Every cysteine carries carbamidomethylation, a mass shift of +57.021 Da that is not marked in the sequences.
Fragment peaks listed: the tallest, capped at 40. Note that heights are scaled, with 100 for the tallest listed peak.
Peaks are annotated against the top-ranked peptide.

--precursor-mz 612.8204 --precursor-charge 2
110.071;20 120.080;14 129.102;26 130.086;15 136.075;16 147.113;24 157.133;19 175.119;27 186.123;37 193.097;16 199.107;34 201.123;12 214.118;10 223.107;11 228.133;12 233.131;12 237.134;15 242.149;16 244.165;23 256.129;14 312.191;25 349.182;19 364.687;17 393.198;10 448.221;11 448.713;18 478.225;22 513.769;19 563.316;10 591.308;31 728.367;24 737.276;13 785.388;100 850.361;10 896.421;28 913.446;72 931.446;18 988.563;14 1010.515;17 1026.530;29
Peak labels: 175.119 (y1 +R) | 349.182 (y3 +SS) | 478.225 (y4 +E) | 591.308 (y5 +L) | 728.367 (y6 +H) | 364.687 (y6++) | 785.388 (y7 +G) | 393.198 (y7++) | 913.446 (y8 +Q) | 1026.530 (y9 +L) | 513.769 (y9++) | 199.107 (b2 +(ac)-GV) | 312.191 (b3 +L) | 896.421 (y8-NH3) | 448.221 (y8-H2O++) | 448.713 (y8-NH3++) | 242.149 (internal-LQ) | 110.071 (immonium H)
Candidates, best first:
* (ac)-GVLQGHLESSR (prob. 0.99)
Modifications: acetylation on the N-terminus; Molecular formula: C51H85N17O18; Calculated mass: 1223.6258 Da; Matched intensity: 59%; Cleavages seen: 8 of 10; From protein: Platelet glycoprotein Ib alpha chain (GP1BA, P07359); Location: 506-516; Measured neutral mass: 1223.626 Da; Residues the ladder does not order: G1-V2

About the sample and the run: The sample was prepared from Homo sapiens. Sample details: clinical group: histologically normal; time: adult; material: platelets; extract: SDS-PAGE gel protein fractionation; method: gel fractionation, LTQ Orbitrap Elite; fraction: 06. Proteins were subjected to digestion with trypsin. Peptides were fragmented with HCD.